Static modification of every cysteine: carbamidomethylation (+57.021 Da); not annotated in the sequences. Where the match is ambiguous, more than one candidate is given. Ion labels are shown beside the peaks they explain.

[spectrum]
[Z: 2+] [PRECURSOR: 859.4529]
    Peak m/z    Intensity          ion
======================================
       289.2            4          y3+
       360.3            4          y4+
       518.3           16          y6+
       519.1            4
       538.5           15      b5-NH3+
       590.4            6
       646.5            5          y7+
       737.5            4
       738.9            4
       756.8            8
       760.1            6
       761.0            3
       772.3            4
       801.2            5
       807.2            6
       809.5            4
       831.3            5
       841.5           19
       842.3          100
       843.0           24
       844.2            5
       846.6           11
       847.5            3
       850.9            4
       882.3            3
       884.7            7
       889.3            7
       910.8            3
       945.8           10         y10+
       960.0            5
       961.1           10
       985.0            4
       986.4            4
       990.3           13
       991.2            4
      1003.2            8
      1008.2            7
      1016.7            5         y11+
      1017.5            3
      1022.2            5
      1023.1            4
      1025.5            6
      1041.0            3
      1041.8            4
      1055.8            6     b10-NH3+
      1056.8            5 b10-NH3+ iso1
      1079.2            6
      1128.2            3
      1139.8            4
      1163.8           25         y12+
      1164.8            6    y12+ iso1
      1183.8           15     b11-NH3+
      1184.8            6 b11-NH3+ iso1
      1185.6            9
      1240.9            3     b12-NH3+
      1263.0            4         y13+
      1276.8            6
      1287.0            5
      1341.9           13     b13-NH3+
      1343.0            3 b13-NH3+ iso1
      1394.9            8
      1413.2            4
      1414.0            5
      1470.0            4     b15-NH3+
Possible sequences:
1. QITLVFANNAQGTAGGR, 99%
Mods: none | Molecular formula: C73H120N24O24 | Error: +0.3 ppm | Explained intensity: 28% | Cleavages seen: 8 of 16 | Precursor neutral mass: 1716.891 Da | Order taken from the database: Q1-L4, N8-A10, G12-T13, G15-R17

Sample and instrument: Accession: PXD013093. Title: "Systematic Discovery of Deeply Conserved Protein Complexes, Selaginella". The sample is from Selaginella moellendorffii. Digestion was done with trypsin. The instrument used was Orbitrap Fusion Lumos. Fragment m/z values are accurate only to about 0.5.